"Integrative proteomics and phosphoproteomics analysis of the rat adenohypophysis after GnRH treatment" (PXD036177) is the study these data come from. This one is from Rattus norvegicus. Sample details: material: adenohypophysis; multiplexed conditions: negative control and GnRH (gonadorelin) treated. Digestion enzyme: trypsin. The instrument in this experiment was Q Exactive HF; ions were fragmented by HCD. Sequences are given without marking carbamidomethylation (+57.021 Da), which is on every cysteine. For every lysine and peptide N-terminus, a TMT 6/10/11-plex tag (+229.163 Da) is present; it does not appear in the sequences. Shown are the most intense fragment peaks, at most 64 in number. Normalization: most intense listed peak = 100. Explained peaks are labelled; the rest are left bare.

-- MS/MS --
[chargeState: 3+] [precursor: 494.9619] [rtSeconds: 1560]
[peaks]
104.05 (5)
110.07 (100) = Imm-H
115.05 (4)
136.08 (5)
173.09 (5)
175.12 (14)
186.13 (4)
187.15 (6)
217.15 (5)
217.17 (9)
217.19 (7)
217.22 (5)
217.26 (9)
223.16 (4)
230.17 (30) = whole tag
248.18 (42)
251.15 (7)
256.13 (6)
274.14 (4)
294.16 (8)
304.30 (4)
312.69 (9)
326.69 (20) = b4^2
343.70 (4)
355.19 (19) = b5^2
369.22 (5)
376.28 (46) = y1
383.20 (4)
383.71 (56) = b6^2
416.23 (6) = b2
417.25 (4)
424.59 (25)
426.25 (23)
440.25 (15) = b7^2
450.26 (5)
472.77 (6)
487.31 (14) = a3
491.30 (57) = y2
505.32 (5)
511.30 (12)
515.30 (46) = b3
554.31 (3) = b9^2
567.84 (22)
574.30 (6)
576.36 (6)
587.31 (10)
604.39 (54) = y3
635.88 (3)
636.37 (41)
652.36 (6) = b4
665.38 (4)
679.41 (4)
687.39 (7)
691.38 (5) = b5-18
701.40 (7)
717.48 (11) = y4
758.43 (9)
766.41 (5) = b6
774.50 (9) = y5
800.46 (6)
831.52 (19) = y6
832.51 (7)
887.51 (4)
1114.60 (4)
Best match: EGVHGGLIN(+0.98)K
ID confidence: confident, 99%
Modified residues: deamidation on N9
Chemical formula: C60[13C]8H113N15[15N]2O19
Error: +2.1 ppm
Share of listed intensity explained: 57%
Protein's organism: Rattus norvegicus
Observed mass: 1481.864 Da
Residues whose order the peaks leave open: E1-G2